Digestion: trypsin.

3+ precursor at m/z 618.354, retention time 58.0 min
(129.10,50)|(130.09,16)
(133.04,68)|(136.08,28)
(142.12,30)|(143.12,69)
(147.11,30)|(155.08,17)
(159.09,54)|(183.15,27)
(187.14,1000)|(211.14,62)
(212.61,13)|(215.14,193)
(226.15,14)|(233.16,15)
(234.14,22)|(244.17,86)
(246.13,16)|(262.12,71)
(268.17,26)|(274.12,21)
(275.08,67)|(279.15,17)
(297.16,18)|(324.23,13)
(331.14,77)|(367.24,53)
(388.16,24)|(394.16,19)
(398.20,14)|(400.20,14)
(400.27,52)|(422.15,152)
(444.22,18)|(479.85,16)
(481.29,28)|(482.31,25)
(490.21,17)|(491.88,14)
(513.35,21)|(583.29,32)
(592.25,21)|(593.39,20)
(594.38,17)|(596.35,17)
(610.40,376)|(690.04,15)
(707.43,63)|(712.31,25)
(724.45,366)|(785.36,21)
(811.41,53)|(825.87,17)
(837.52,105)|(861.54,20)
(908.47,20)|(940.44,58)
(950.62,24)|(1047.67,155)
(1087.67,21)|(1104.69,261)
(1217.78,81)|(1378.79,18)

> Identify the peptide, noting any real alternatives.
TIFNC(cam)LGPLINPLRPK
Probability correct: 99%
Also possible: none

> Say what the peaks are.
y1-H2O = 129.10 | y1-NH3 = 130.09 | C(cam) immonium = 133.04 | y1 = 147.11 | GP internal = 155.08 | PL-CO internal = 183.15 | a2 = 187.14 | PL internal = 211.14 | b2 = 215.14 | y2-H2O = 226.15 | y2 = 244.17 | C(cam)L-CO internal = 246.13 | FN internal = 262.12 | LGP internal = 268.17 | C(cam)L internal = 274.12 | NC(cam) internal = 275.08 | PLI internal = 324.23 | C(cam)LG internal = 331.14 | PLR internal = 367.24 | NC(cam)L internal = 388.16 | y3 = 400.27 | FNC(cam) internal = 422.15 | NPLR internal = 481.29 | y4 = 513.35 | y5 = 610.40 | y6-NH3 = 707.43 | y6 = 724.45 | y8 = 950.62 | y9 = 1047.67 | y10-NH3 = 1087.67 | y10 = 1104.69 | y11 = 1217.78

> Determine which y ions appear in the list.
y1, y2, y3, y4, y5, y6, y8, y9, y10 and y11.

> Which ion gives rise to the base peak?
It is a2 at m/z 187.14: the first 2 residues (TI), charge 1+, minus CO.

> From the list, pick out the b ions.
b2.